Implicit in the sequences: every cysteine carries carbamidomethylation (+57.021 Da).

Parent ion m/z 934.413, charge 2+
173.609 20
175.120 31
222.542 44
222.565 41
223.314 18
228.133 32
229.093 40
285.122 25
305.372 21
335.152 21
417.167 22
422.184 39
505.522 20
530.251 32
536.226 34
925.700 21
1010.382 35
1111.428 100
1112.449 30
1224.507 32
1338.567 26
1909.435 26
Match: STNNLNLTCQWNSCR (prob. 99%)
Mods: only the fixed ones
Formula: C74H118N26O27S2
Monoisotopic mass: 1866.8101 Da
Share of listed intensity explained: 66%
Precursor neutral mass: 1866.811 Da
Stretches of unproven order: S1-N4, C9-W11
Annotation:
173.609 20 ?
175.120 31 y1+
222.542 44 ?
222.565 41 ?
223.314 18 ?
228.133 32 int. NL
229.093 40 int. NN
285.122 25 b3-H2O+
305.372 21 ?
335.152 21 y2+
417.167 22 b4+
422.184 39 y3+
505.522 20 ?
530.251 32 b5+
536.226 34 y4+
925.700 21 ?
1010.382 35 y7+
1111.428 100 y8+
1112.449 30 ?
1224.507 32 y9+
1338.567 26 y10+
1909.435 26 ?

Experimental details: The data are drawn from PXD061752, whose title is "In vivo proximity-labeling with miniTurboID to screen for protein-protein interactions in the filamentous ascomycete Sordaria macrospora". This sample is of Sordaria macrospora origin. Recorded for this sample: material: mycelium, biotin affinity-enriched proteins; medium: Biomalt maize medium. For digestion, trypsin was used. Source instrument: Q Exactive HF. Fragment m/z values are singly charged equivalents where a charge could be assigned, and as recorded otherwise.